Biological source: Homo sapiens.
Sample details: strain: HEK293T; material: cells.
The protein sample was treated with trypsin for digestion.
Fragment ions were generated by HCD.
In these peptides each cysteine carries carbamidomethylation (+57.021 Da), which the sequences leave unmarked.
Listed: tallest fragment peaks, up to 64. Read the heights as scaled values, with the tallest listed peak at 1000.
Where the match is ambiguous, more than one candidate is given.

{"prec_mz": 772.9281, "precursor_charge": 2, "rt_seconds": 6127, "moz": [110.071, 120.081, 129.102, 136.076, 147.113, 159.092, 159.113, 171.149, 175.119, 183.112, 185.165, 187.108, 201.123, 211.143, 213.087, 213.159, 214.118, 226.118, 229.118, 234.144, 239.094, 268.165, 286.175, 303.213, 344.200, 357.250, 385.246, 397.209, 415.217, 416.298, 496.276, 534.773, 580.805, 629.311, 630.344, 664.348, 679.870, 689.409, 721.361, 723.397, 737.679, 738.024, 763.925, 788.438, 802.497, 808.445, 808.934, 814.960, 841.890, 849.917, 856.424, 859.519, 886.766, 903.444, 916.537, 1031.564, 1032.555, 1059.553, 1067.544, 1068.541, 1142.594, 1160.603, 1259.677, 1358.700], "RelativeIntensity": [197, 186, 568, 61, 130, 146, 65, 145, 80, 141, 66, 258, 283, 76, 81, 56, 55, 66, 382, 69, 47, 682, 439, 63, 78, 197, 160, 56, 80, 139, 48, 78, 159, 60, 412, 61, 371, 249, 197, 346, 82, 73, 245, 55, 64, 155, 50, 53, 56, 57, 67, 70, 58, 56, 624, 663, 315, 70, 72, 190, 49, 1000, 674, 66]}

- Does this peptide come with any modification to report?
  Modifications to report: none.

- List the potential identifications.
  VSVVEDGGLSWLRK
Chance of being right: 99%

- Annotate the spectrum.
  147.113 y1, 303.213 y2, 416.298 y3, 689.409 y5, 802.497 y6, 859.519 y7, 916.537 y8, 1031.564 y9, 1160.603 y10, 580.805 y10++, 1259.677 y11, 630.344 y11++, 679.870 y12++, 723.397 y13++, 187.108 b2, 286.175 b3, 385.246 b4, 629.311 b6, 129.102 y1-H2O, 1142.594 y10-H2O, 268.165 b3-H2O, 496.276 b5-H2O, 159.113 a2, 357.250 a4, 763.925 parent-H2O++, 183.112 internal LS-H2O, 201.123 internal LS, 229.118 internal VE, 415.217 internal SVVE, 159.092 immonium W

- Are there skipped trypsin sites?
  No cut occurred after R13, so the count is 1.